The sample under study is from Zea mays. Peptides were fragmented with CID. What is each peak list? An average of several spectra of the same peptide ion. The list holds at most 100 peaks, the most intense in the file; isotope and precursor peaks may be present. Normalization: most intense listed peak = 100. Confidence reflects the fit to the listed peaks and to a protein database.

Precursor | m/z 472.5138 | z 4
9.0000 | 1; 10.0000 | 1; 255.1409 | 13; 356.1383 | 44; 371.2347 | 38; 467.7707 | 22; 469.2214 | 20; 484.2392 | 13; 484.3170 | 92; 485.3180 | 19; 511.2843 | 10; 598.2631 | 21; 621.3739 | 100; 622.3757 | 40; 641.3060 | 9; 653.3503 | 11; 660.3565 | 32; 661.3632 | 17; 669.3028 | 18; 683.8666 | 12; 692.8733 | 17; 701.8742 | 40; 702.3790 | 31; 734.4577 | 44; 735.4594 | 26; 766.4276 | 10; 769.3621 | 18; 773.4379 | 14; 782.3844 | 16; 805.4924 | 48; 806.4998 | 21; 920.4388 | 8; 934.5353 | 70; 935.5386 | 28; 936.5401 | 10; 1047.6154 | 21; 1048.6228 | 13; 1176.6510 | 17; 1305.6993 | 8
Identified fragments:
371.2347: y3 +VPR
484.3170: y4 +L
621.3739: y5 +H
734.4577: y6 +L
805.4924: y7 +A
934.5353: y8 +E
467.7707: y8(2+)
1047.6154: y9 +I
1176.6510: y10 +E
1305.6993: y11 +E
653.3503: y11(2+)
701.8742: y12(2+) +P
255.1409: y2-17
692.8733: y12-18(2+)
356.1383: int(PEE)
469.2214: int(PEEI)
484.2392: int(KPEE)
598.2631: int(PEEIE)
669.3028: int(PEEIEA)
485.3180: y4 M+1
622.3757: y5 M+1
702.3790: y12(2+) M+1
735.4594: y6 M+1
806.4998: y7 M+1
935.5386: y8 M+1
936.5401: y8 M+2
1048.6228: y9 M+1
Top hit: ADGIKPEEIEALHLVPR
Confidence: 99%
PTMs: none
Chemical formula: C84H139N23O26